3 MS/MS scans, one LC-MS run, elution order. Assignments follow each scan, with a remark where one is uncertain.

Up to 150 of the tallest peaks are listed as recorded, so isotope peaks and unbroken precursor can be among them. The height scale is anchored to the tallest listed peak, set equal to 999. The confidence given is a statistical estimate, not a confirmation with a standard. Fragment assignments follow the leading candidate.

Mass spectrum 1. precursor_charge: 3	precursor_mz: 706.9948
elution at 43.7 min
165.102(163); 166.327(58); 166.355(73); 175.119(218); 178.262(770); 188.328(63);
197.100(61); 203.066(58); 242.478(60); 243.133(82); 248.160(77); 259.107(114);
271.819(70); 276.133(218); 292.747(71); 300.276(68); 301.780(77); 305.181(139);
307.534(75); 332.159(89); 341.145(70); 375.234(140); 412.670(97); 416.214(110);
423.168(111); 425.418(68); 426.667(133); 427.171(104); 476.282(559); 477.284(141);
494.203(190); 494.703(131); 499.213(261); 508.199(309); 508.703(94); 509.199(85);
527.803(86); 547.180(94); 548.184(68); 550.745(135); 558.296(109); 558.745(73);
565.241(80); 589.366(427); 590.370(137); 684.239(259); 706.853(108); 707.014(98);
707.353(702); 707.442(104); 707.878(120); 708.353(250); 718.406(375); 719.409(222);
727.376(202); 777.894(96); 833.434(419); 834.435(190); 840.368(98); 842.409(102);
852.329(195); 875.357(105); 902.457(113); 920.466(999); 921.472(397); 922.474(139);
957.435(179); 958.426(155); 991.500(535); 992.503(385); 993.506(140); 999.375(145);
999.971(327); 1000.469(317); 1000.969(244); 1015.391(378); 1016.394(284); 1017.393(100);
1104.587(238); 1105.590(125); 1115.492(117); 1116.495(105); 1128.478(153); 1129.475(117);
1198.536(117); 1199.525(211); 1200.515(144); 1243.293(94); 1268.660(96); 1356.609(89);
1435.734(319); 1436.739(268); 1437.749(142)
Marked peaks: 175.119 y1 | 375.234 y3 | 476.282 y4 | 589.366 y5 | 718.406 y6 | 833.434 y7 | 920.466 y8 | 991.500 y9 | 1104.587 y10 | 1435.734 y13 | 547.180 b4 | 684.239 b5 | 852.329 b7 | 426.667 b7 2+ | 1015.391 b8 | 508.199 b8 2+ | 1128.478 b9 | 902.457 y8-H2O | 777.894 y14-H2O 2+ | 203.066 int. SD | 243.133 int. EI | 332.159 int. PAY | 427.171 b7 2+ 13C | 477.284 y4 13C | 508.703 b8 2+ 13C | 548.184 b4 13C | 590.370 y5 13C | 719.409 y6 13C | 834.435 y7 13C | 921.472 y8 13C | 922.474 y8 13C2 | 992.503 y9 13C | 993.506 y9 13C2 | 1016.394 b8 13C | 1017.393 b8 13C2 | 1105.590 y10 13C | 1129.475 b9 13C | 1436.739 y13 13C | 1437.749 y13 13C2
Top hit: C[Carbamidomethyl]NE[Methyl]EHPAYLASDEITTVR, probability 45%; else C[Carbamidomethyl]NEE[Methyl]HPAYLASDEITTVR, probability 45%

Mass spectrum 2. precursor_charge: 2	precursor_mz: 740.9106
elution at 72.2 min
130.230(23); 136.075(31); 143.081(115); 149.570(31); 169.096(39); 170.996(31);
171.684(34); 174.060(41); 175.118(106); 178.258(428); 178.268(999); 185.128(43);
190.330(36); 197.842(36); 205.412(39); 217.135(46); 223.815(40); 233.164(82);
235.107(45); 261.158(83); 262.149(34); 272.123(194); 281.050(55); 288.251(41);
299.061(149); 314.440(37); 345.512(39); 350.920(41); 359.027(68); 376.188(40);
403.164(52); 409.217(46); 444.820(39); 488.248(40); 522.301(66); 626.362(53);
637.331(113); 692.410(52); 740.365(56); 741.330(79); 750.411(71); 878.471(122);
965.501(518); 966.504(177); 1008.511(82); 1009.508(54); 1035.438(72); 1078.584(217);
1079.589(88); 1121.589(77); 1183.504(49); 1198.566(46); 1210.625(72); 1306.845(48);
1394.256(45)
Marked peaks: 175.118 y1 | 262.149 y2 | 409.217 y3 | 522.301 y4 | 637.331 y5 | 750.411 y6 | 878.471 y7 | 965.501 y8 | 1078.584 y9 | 143.081 b2 | 376.188 int. DLF | 966.504 y8 13C | 1079.589 y9 13C
Top hit: AAKMLSQLDLFSR selected as M+1, probability 90%
Modifications: none | Share of listed intensity explained: 32%

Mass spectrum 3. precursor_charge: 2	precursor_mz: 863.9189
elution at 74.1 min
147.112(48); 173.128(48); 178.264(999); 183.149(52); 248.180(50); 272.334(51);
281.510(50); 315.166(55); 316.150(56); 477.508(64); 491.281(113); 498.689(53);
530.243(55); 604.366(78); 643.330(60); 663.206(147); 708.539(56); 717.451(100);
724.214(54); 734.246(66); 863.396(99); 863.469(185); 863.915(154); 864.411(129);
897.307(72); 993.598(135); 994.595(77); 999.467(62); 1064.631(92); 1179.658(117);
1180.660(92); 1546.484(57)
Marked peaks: 147.112 y1 | 491.281 y4 | 604.366 y5 | 717.451 y6 | 993.598 y8 | 1064.631 y9 | 1179.658 y10 | 663.206 b5 | 734.246 b6 | 897.307 b7 | 863.915 parent 2+ | 864.411 parent 2+ 13C | 994.595 y8 13C | 1180.660 y10 13C
Top hit: C[Carbamidomethyl]EFQ[Ammonia-loss]DAYILLSEKK, probability 70%

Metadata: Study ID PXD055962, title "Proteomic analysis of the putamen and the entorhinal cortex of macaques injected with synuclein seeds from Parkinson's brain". The sample: organism: Papio (baboon). Digested with trypsin. Setup: Orbitrap Fusion Lumos, HCD.